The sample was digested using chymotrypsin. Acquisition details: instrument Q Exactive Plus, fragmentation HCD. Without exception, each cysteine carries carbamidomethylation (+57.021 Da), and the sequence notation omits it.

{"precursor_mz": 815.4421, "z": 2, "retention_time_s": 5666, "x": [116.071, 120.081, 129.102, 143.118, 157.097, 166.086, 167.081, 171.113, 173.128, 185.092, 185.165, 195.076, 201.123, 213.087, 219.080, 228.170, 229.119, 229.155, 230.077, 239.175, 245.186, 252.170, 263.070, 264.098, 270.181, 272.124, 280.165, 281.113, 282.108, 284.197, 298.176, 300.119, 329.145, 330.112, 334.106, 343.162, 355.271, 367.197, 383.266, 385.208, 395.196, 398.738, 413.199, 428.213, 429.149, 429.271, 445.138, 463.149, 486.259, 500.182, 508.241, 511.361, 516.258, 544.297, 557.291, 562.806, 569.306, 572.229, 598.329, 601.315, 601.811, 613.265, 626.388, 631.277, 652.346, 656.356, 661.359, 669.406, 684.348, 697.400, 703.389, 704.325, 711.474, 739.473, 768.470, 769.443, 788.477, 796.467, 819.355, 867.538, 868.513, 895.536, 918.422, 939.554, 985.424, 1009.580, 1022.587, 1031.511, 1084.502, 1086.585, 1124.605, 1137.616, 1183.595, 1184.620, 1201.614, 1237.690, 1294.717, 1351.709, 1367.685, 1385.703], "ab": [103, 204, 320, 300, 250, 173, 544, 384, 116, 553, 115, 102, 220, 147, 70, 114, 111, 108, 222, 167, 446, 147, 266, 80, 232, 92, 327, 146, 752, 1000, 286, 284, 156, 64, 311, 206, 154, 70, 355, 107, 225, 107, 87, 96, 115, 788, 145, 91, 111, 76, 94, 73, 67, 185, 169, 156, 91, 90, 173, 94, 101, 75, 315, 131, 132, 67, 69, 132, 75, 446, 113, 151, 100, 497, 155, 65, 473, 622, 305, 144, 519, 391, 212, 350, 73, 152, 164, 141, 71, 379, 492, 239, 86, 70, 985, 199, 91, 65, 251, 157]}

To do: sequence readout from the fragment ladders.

The precursor sits at m/z 815.4421 with charge 2+, so the neutral mass is 1628.870 Da.

y series, read from the C-terminus, beginning at water plus a proton (19.018):
y2 245.186: +226.168 = maybe L/I + L/I
y4 429.271: +184.085 = maybe P + S; order not shown
y5 544.297: +115.026 = D
Last y ion to MH+: 1085.58 = a gap, not read here

b series, reading in from the N-terminus, initial value a proton (1.007):
b2 171.113: +170.106 = maybe A + V, or G + L/I; order not shown
b3 284.197: +113.084 = L/I
b4 383.266: +99.069 = V
b5 511.361: +128.095 = K
b6 626.388: +115.027 = D
b7 739.473: +113.085 = L/I
b8 868.513: +129.040 = E
b9 939.554: +71.041 = A
b10 1086.585: +147.031 = M(+15.99)
b11 1201.614: +115.029 = D
b13 1385.703: +184.089 = maybe P + S; order not shown
Delta (MH+ - H2O - last b): 226.16 = maybe L/I + L/I

What the steps support is [gap 170.106]LVKDLEAM(ox)D[gap 184.089][gap 226.168]; they leave the rest open. I and L are not distinguished.

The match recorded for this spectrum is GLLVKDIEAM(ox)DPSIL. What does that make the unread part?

GL weighs 170.106, for the gap of 170.106.
PS weighs 184.085, for the gap of 184.089.
IL weighs 226.168, for the gap of 226.168.
The peptide's calculated mass is 1628.870 Da.

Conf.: 0.99
Peak assignments: 284.197 -> b3, 1201.614 -> b11, 429.271 -> y4, 282.108 -> int DPS-H2O, 868.513 -> b8, 739.473 -> b7, 245.186 -> y2, 171.113 -> b2, 1086.585 -> b10, 383.266 -> b4, 939.554 -> b9, 280.165 -> int PSI-H2O, 626.388 -> b6, 334.106 -> int AM(ox)D, 143.118 -> a2, 298.176 -> int PSI, 300.119 -> int DPS, 1367.685 -> b13-H2O, 1137.616 -> b11-CH4SO, 544.297 -> y5, 1022.587 -> b10-CH4SO, 1385.703 -> b13, 355.271 -> a4, 486.259 -> int KDIE, 601.811 -> b11^2+ 13C, 711.474 -> a7, 601.315 -> b11^2+, 463.149 -> int EAM(ox)D, 1183.595 -> b11-H2O, 684.348 -> b13-H2O^2+, 511.361 -> b5